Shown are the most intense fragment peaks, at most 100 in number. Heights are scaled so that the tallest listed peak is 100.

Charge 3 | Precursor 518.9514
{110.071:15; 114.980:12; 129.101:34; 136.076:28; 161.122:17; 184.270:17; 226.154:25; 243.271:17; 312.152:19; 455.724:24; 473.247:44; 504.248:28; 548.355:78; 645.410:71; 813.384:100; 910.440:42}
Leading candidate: KKPPPPPPQDGPGSR [90%]
PTMs: none | Molecular formula: C69H111N21O20 | Precursor mass error: +0.6 ppm | Explained intensity: 78% | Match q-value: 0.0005 | Order not shown by the fragments: P8-D10, G11-R15
Fragment ions: b2^2 = 129.101; b4^2 = 226.154; y9^2 = 455.724; y5 = 473.247; y10^2 = 504.248; b5 = 548.355; b6 = 645.410; y8 = 813.384; y9 = 910.440

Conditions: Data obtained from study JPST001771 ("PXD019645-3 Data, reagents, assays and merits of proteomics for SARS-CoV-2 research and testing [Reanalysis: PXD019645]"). Sample conditions: material: cells. The digesting enzyme was trypsin. The instrument in this experiment was Orbitrap Fusion Lumos.